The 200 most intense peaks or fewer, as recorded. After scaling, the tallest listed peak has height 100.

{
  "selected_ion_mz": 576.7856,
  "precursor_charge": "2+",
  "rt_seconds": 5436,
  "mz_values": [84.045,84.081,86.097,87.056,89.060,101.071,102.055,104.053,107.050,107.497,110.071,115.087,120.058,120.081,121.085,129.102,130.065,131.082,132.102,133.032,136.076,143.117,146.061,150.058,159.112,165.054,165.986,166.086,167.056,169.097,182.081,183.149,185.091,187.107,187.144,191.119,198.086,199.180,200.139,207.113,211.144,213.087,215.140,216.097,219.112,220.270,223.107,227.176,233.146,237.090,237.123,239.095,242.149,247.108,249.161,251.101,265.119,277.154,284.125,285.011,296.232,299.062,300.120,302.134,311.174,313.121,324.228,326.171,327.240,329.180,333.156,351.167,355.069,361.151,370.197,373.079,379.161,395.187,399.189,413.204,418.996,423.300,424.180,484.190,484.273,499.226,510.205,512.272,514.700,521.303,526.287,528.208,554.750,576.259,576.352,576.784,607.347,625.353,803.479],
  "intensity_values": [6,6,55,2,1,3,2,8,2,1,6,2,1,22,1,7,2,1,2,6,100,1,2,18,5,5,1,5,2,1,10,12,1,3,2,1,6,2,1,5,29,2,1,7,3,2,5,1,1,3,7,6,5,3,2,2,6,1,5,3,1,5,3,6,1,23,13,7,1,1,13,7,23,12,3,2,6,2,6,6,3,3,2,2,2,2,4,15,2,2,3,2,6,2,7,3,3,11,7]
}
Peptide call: VSDPLIGGTYM, very strong
Theoretical neutral mass: 1151.5533 Da
Precursor mass error: +2.9 ppm
Explained intensity: 60%
Backbone bonds with an ion: 7 of 10
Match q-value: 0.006
Source protein: Acetyl-coenzyme A transporter 1 (SLC33A1, O00400)
Residues: 439-449
Organism: Homo sapiens
Order taken from the database: V1-S2, G7-T9
Ion assignments:
ion	m/z
immonium L/I	86.097
immonium M	104.053
immonium Y	136.076
y1	150.058
a2	159.112
b2-H2O	169.097
internal PL-CO	183.149
internal DP-CO	185.091
b2	187.107
internal GGT-H2O	198.086
internal LI-CO	199.180
internal PL	211.144
internal DP	213.087
internal GGT	216.097
internal LI	227.176
internal TY-CO	237.123
internal TY-H2O	247.108
internal TY	265.119
b3-H2O	284.125
internal SDP	300.120
b3	302.134
y2	313.121
internal PLI	324.228
internal DPL	326.171
internal IGGT	329.180
internal GGTY	379.161
b4	399.189
internal SDPL	413.204
a5	484.273
y5-H2O	510.205
b5	512.272
y5	528.208
precursor 2+	576.784
b6-H2O	607.347
b6	625.353

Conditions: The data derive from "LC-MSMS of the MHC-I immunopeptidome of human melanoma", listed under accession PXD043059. Sampled organism(s): Homo sapiens. Recorded for this sample: extract: MHC class I immunoprecipitated peptides. The samples were not digested with a protease. Mass spectrometer: orbitrap.